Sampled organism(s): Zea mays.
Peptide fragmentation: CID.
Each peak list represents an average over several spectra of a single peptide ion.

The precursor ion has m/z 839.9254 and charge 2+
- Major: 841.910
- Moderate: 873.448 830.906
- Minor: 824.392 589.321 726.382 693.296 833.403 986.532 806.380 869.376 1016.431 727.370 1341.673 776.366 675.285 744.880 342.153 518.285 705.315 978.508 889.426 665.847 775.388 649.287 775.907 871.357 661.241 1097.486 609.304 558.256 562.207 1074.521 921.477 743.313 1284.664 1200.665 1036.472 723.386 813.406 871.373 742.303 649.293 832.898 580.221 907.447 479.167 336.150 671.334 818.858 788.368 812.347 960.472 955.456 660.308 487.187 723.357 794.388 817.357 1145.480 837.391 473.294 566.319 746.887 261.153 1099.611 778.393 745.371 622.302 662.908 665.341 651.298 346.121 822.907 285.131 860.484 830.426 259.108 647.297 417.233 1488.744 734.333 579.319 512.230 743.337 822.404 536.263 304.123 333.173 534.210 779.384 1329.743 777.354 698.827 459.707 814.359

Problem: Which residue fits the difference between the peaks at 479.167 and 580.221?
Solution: That is a gap of 101.054, so it matches threonine (T) (residue mass 101.048).

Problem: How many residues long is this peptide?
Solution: 16 residues long.

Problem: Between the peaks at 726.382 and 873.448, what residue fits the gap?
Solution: A residue mass of 147.068, that of phenylalanine (F), matches the observed gap of 147.066.

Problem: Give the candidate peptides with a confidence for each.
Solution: {"EGYETLIFHATGVGGK": 0.99}

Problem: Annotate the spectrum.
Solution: y3 (261.153), y5 (417.233), b4 (479.167), y6 (518.285), b5-H2O (562.207), b5 (580.221), y7 (589.321), b12-H2O++ (651.298), b12++ (660.308), y13++ (665.341), b6-H2O (675.285), b6 (693.296), y8 (726.382), y14++ (746.887), y15++ (775.388), a7 (778.393), a7 isotope (779.384), b7-H2O (788.368), b7 (806.380), precursor-H2O++ (830.906), y9 (873.448), y10 (986.532), y11 (1099.611), y12 (1200.665)

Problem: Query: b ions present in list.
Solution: b4, b5, b6, b7 and b12.